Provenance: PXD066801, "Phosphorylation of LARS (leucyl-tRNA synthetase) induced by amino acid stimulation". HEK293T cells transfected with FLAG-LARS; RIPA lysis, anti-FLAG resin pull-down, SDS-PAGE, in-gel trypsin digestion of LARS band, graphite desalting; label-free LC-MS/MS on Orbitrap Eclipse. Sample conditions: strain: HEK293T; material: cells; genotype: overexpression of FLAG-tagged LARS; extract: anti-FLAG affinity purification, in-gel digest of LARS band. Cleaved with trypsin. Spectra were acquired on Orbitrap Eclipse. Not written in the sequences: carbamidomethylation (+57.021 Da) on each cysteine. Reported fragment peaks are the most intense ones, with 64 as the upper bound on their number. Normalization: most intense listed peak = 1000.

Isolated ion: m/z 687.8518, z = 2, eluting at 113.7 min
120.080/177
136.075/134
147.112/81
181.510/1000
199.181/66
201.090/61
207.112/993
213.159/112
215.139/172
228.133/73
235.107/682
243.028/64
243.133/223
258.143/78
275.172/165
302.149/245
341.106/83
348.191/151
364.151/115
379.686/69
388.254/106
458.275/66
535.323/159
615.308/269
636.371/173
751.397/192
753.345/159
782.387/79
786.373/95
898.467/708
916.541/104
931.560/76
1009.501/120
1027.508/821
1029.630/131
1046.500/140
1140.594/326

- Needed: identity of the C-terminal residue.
  Lysine [K].

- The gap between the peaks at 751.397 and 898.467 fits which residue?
  Here the gap is 147.070, a match for phenylalanine (F) with its residue mass of 147.068.

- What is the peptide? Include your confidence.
  1) SFIEFDTFIQK: 99%

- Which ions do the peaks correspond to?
  - 120.080: F immonium
- 147.112: y1
- 207.112: a2
- 215.139: internal-IE-CO
- 235.107: b2
- 243.133: internal-IE
- 258.143: y2-NH3
- 275.172: y2
- 348.191: b3
- 364.151: internal-FDT
- 388.254: y3
- 535.323: y4
- 636.371: y5
- 751.397: y6
- 898.467: y7
- 1009.501: y8-H2O
- 1027.508: y8
- 1140.594: y9

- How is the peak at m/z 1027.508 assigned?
  That's y8 at m/z 1027.508, in other words the last 8 residues (EFDTFIQK), charge 1+.

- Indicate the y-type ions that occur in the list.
  y1, y2, y3, y4, y5, y6, y7, y8 and y9.

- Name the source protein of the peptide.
  Vesicle-trafficking protein SEC22b (SEC22B, O75396), residues 111 to 121.

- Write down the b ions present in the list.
  b2 and b3.